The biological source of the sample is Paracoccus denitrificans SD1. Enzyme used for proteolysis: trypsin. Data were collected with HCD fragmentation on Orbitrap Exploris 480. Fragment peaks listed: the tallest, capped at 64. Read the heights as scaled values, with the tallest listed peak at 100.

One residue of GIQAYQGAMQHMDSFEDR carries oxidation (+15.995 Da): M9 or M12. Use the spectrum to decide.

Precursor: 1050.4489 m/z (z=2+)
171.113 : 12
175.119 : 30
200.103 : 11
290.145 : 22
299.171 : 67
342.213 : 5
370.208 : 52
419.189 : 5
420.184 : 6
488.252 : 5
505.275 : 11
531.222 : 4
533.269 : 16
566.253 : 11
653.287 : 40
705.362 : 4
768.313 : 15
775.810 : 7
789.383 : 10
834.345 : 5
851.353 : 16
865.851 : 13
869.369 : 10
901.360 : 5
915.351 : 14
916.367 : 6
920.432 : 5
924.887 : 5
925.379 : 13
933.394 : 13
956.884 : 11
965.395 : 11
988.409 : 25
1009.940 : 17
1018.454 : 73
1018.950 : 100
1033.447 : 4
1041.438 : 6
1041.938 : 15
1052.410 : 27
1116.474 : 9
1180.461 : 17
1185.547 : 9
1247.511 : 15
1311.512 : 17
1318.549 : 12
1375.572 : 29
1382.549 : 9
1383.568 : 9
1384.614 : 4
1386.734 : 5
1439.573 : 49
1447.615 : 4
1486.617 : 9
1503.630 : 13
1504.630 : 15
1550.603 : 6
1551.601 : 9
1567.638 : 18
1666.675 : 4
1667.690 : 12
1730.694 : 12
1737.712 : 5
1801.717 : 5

So it is M12: GIQAYQGAMQHM[+15.9949]DSFEDR. The ions y7+ at 915.351, y8+ at 1052.410 and y9+ at 1180.461 fit M12 and not M9.

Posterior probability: 0.99
Annotated peaks: 175.119 y1+ | 290.145 y2+ | 419.189 y3+ | 566.253 y4+ | 653.287 y5+ | 768.313 y6+ | 915.351 y7+ | 1052.410 y8+ | 1180.461 y9+ | 1311.512 y10+ | 1382.549 y11+ | 1439.573 y12+ | 1567.638 y13+ | 1730.694 y14+ | 865.851 y14++ | 1801.717 y15+ | 901.360 y15++ | 965.395 y16++ | 171.113 b2+ | 299.171 b3+ | 370.208 b4+ | 533.269 b5+ | 789.383 b8+ | 920.432 b9+ | 1185.547 b11+ | 1447.615 b13+ | 851.353 y7-CH4SO+ | 988.409 y8-CH4SO+ | 1116.474 y9-CH4SO+ | 1247.511 y10-CH4SO+ | 1318.549 y11-CH4SO+ | 1375.572 y12-CH4SO+ | 1503.630 y13-CH4SO+ | 1550.603 y13-NH3+ | 775.810 y13-NH3++ | 869.369 y15-CH4SO++ | 933.394 y16-CH4SO++ | 956.884 y16-NH3++ | 342.213 a4+ | 505.275 a5+ | 1018.454 precursor-CH4SO++ | 1041.438 precursor-H2O++ | 1041.938 precursor-NH3++ | 200.103 internal QA | 420.184 internal AYQG | 1018.950 precursor-CH4SO++ isotope | 1504.630 y13-CH4SO+ isotope | 1551.601 y13-NH3+ isotope